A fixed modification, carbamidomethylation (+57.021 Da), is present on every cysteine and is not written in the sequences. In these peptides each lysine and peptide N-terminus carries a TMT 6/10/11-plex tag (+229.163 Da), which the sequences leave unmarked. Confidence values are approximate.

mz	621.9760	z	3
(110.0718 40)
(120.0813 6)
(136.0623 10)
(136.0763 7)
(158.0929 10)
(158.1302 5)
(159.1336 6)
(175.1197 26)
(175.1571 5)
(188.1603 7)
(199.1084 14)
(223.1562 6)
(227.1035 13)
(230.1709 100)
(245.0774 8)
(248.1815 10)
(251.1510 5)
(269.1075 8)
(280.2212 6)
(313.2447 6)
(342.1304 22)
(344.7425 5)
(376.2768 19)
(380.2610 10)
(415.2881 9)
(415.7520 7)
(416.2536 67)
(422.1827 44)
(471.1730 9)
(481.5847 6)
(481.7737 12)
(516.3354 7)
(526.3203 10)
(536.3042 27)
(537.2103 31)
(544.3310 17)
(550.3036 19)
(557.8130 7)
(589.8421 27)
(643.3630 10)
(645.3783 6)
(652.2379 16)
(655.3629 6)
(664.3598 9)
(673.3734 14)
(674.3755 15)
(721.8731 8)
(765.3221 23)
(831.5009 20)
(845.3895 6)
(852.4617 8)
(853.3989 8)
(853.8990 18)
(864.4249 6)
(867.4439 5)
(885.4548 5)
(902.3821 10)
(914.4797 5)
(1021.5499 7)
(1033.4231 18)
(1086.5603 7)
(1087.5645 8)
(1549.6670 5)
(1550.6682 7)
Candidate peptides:
* KEDMHLDDCSR (near certain)
Formula: C70[13C]8H128N20[15N]2O26S2 | Share of listed intensity explained: 53% | Source protein: Sarcoplasmic/endoplasmic reticulum calcium ATPase 3 (Atp2a3, Q64518) | Observed mass: 1862.906 Da
Peak assignments: 110.0718 Imm-H, 158.0929 y_1-NH3, 175.1197 y_1, 223.1562 HL-CO internal, 230.1709 whole tag, 245.0774 ED internal, 251.1510 HL internal, 269.1075 y_4²⁺, 416.2536 b_3²⁺, 422.1827 y_3, 481.7737 b_4²⁺, 537.2103 y_4, 550.3036 b_5²⁺, 652.2379 y_5, 664.3598 b_7²⁺, 721.8731 b_8²⁺, 765.3221 y_6, 831.5009 b_3, 902.3821 y_7, 1033.4231 y_8

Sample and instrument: The origin of the sample is Mus musculus.